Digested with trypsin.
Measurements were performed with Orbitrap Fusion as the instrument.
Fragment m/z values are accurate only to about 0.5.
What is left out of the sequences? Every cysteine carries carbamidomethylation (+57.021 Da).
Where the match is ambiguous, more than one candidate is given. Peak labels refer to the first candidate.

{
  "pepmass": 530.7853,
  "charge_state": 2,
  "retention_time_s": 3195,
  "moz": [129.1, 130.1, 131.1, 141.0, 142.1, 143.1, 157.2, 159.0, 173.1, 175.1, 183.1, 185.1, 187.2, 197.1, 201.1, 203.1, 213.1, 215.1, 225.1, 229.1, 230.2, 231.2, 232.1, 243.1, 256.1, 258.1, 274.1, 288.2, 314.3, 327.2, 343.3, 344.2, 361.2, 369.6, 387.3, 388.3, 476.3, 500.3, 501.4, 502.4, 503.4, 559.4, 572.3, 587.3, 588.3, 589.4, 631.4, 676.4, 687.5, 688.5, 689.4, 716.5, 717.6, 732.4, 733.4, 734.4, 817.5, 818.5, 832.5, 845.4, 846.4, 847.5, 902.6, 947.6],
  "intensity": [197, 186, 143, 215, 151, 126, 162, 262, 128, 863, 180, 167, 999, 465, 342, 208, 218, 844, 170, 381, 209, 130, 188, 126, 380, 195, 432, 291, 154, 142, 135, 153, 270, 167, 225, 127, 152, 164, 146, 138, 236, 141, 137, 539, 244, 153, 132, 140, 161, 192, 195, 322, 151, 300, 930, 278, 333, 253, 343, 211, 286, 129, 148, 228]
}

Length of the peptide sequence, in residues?
10 residues.

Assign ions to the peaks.
175.1 is y1 +R, 274.1 is y2 +V, 361.2 is y3 +S, 476.3 is y4 +D, 589.4 is y5 +L, 676.4 is y6 +S, 733.4 is y7 +G, 832.5 is y8 +V, 947.6 is y9 +D, 229.1 is b2 +LD, 157.2 is y1-H2O, 256.1 is y2-H2O, 344.2 is y3-NH3, 572.3 is y5-NH3, 201.1 is a2, 734.4 is y7 iso1

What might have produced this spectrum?
#1 LDVGSLDSVR, probability 99%

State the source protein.
Short chain dehydrogenase (MSMEG_0863, A0QQS8), residues 75 to 84.

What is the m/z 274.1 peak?
The m/z 274.1 peak is y2, meaning the last 2 residues (VR), charge 1+.